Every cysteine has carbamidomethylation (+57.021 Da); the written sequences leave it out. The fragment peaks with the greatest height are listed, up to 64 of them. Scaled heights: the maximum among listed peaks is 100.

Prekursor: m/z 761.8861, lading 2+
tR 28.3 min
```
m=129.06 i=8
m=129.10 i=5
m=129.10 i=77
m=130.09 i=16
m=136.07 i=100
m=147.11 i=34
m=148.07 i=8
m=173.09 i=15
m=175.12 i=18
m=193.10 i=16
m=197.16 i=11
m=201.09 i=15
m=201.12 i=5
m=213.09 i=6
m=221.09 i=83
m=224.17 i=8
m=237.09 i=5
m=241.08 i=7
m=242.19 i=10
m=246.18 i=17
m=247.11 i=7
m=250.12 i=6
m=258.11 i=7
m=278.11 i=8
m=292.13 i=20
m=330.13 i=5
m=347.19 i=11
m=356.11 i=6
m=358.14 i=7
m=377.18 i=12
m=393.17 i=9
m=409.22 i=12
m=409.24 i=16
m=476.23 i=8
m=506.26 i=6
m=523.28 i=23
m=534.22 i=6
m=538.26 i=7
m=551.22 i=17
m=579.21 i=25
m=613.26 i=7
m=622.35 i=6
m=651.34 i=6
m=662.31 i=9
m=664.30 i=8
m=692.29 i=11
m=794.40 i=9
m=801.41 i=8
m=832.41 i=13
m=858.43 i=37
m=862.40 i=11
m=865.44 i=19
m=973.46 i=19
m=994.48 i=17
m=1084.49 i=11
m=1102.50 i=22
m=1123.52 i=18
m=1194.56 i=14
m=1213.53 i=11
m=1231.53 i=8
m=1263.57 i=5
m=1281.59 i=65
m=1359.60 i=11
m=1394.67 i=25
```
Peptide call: KLSAEEAE(+14.02)IEYAR
Estimated confidence: high, 90%
Mods: methylation on E8; Molecular formula: C66H107N17O24; Error: -6.5 ppm; Explained intensity: 32%; Bonds covered: 11 of 12; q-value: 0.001; Taxon: Flavobacterium johnsoniae
Assigned peaks: 136.07: immonium Y, 1281.59: y11+, 1394.67: y12+, 865.44: y7+, 175.12: y1+, 1123.52: y9+, 994.48: y8+, 1194.56: y10+, 409.22: y3+, 242.19: b2+, 794.40: y6+, 224.17: b2-H2O+, 538.26: y4+, 651.34: y5+, 1263.57: y11-H2O+, 330.13: internal-AEE

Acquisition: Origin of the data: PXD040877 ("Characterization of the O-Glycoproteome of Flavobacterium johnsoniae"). The sample originates from Flavobacterium johnsoniae UW101. enzyme=trypsin. The experiment used Orbitrap Fusion Lumos as its mass spectrometer.